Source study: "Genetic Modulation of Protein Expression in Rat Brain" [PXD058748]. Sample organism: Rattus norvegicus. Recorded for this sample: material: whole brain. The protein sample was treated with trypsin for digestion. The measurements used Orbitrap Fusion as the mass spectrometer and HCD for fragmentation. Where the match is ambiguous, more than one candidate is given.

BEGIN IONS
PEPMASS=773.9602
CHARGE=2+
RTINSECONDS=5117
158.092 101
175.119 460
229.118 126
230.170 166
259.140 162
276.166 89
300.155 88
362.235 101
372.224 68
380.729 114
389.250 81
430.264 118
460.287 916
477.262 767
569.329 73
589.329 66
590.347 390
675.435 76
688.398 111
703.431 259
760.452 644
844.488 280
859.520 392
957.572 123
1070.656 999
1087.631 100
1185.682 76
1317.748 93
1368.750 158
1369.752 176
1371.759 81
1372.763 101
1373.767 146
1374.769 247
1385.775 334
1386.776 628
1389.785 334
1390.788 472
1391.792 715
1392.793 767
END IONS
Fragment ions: 175.119: y1, 276.166: y2, 389.250: y3, 460.287: y4, 589.329: y5, 688.398: y6, 844.488: y8, 957.572: y9, 1070.656: y10, 1185.682: y11, 362.235: b1, 477.262: b2, 590.347: b3, 703.431: b4, 760.452: b5, 859.520: b6, 1087.631: b8, 158.092: y1-17, 259.140: y2-17, 372.224: y3-17, 675.435: a4, 229.118: internal DL, 300.155: internal VEA
Proposed peptide: [TMTpro]-GDLIGVVEALTR (very high)
Formula: C62[13C]7H120N16[15N]2O21
Calculated monoisotopic mass: 1545.9051 Da
Protein's organism: Rattus norvegicus